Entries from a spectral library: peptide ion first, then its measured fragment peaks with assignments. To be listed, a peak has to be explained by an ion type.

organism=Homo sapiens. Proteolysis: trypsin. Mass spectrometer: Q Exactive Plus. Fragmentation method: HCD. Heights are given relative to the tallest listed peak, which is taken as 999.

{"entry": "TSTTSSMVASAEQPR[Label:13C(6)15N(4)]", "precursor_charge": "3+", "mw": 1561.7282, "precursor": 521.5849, "ms2": [[697.352, 999, "y6"], [768.388, 960, "y7"], [539.281, 464, "y4"], [610.319, 448, "y5"], [410.237, 261, "y3"], [161.092, 257, "a2"], [282.180, 241, "y2"], [867.455, 207, "y8"], [189.087, 203, "b2"], [159.077, 160, "int. AS"], [750.376, 159, "y7-H2O"], [678.273, 117, "b7-H2O"], [547.232, 116, "b6-H2O"], [171.076, 98, "b2-H2O"], [258.108, 96, "int. EQ"], [272.125, 93, "b3-H2O"], [359.157, 91, "int. ASAE"], [185.128, 90, "y1"], [849.444, 65, "y8-H2O"], [373.174, 63, "b4-H2O"], [240.098, 60, "int. EQ-H2O"], [565.251, 55, "b6"]]}
Assignment confidence: almost certain

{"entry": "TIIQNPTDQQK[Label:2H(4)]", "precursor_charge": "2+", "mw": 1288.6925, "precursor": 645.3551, "ms2": [[187.144, 999, "a2"], [720.383, 657, "y6"], [215.139, 638, "b2"], [834.426, 460, "y7"], [1075.569, 260, "y9"], [242.150, 234, "int. IQ"], [945.460, 224, "y8-NH3"], [962.483, 158, "y8"], [243.109, 82, "int. QN"], [817.398, 77, "y7-NH3"], [328.225, 75, "b3"], [407.255, 72, "y3"], [944.470, 72, "y8-H2O"], [390.229, 69, "y3-NH3"], [356.193, 67, "int. IQN"], [522.284, 66, "y4"], [623.330, 56, "y5"], [703.360, 55, "y6-NH3"], [442.195, 51, "int. PTDQ"], [702.378, 49, "y6-H2O"], [472.741, 44, "y8-H2O++"], [389.247, 43, "y3-H2O"], [151.138, 36, "y1"], [816.413, 35, "y7-H2O"], [262.170, 31, "y2-NH3"], [279.197, 30, "y2"], [360.695, 30, "y6++"], [456.282, 24, "b4"], [314.135, 23, "int. PTD"], [428.179, 21, "int. NPTD"], [481.748, 20, "y8++"]]}
Assignment confidence: almost certain

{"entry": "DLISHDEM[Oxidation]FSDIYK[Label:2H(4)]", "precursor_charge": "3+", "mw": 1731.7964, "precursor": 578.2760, "ms2": [[201.124, 999, "a2"], [229.118, 150, "b2"], [314.201, 139, "y2"], [151.138, 97, "y1"], [696.310, 94, "y11++"], [652.791, 68, "y10++"], [752.849, 51, "y12++"], [776.418, 50, "y6"], [340.125, 49, "int. SHD"], [629.348, 45, "y5"], [1168.531, 45, "y9 isotope"], [1167.518, 41, "y9"], [810.364, 38, "b7"], [427.286, 32, "y3"], [453.209, 32, "int. ISHD"], [1191.508, 21, "b10"]]}
Assignment confidence: almost certain

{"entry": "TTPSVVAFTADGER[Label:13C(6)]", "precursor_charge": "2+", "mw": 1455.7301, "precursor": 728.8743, "ms2": [[872.421, 999, "y8"], [971.490, 907, "y9"], [367.203, 714, "y3"], [801.385, 681, "y7"], [266.150, 525, "int. PSV-H2O"], [284.161, 472, "int. PSV"], [185.092, 442, "b2-H2O"], [1254.643, 366, "y12"], [654.313, 314, "y6"], [1157.590, 263, "y11"], [175.107, 248, "a2"], [482.229, 229, "y4"], [383.231, 215, "int. PSVV"], [1070.555, 214, "y10"], [320.161, 210, "int. AFT"], [553.267, 201, "y5"], [203.103, 177, "b2"], [627.824, 165, "y12++"], [181.139, 137, "y1"], [454.269, 104, "int. PSVVA"], [468.244, 66, "b5-H2O"], [369.178, 55, "b4-H2O"], [465.200, 45, "y4-NH3"], [171.113, 35, "int. VA"]]}
Assignment confidence: almost certain

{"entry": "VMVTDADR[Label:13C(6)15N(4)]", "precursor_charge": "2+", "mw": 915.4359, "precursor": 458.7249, "ms2": [[203.122, 999, "a2"], [686.335, 885, "y6"], [587.267, 600, "y5"], [231.117, 380, "b2"], [185.127, 321, "y1"], [371.191, 281, "y3"], [817.376, 271, "y7"], [486.218, 175, "y4"], [104.053, 114, "imm(M)"], [668.320, 63, "y6-H2O"]]}
Assignment confidence: almost certain